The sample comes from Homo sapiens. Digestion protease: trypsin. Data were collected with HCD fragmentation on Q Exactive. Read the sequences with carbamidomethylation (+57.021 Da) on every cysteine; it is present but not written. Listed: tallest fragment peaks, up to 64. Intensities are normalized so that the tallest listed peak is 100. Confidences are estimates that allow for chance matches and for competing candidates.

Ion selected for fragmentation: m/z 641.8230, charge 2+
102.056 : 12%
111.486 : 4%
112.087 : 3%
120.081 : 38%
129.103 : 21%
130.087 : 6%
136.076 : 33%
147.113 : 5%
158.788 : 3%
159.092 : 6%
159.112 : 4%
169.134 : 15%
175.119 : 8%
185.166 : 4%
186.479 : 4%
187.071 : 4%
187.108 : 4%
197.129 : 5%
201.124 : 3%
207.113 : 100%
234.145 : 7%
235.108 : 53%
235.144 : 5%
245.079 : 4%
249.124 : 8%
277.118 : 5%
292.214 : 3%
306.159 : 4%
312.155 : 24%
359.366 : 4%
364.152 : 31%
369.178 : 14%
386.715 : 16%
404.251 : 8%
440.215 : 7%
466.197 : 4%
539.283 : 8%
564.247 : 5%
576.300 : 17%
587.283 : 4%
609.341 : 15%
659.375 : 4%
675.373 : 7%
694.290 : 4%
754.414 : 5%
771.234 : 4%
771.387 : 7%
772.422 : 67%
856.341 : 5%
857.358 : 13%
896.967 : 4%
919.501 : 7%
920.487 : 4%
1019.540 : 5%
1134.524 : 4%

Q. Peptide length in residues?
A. 12 amino acid residues.

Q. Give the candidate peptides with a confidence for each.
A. SFEFPVGDAVSK (confident)

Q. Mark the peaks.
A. [(207.11, "a2"), (772.42, "y8"), (235.11, "b2"), (120.08, "immonium F"), (364.15, "b3"), (129.10, "y1-H2O"), (576.30, "y6"), (386.72, "y8²⁺"), (169.13, "int PV-CO"), (369.18, "int PVGD"), (102.06, "immonium E"), (249.12, "int FE-CO"), (539.28, "int PVGDAV"), (404.25, "y4"), (440.22, "int PVGDA"), (675.37, "y7"), (234.15, "y2"), (130.09, "y1-NH3"), (754.41, "y8-H2O"), (277.12, "int FE"), (147.11, "y1"), (197.13, "int PV"), (159.11, "int VS-CO"), (187.11, "int VS"), (187.07, "int DA")]

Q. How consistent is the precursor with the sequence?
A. The computed m/z is 641.8193; the error is therefore +5.7 ppm.

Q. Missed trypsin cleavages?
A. None.

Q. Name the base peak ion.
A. The signal at m/z 207.113 is annotated a2: the first 2 residues (SF), charge 1+, minus CO.

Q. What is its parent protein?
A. Complement C4-A (C4A, P0C0L4), residues 918 to 929; it is shared, with other genes numbering 1.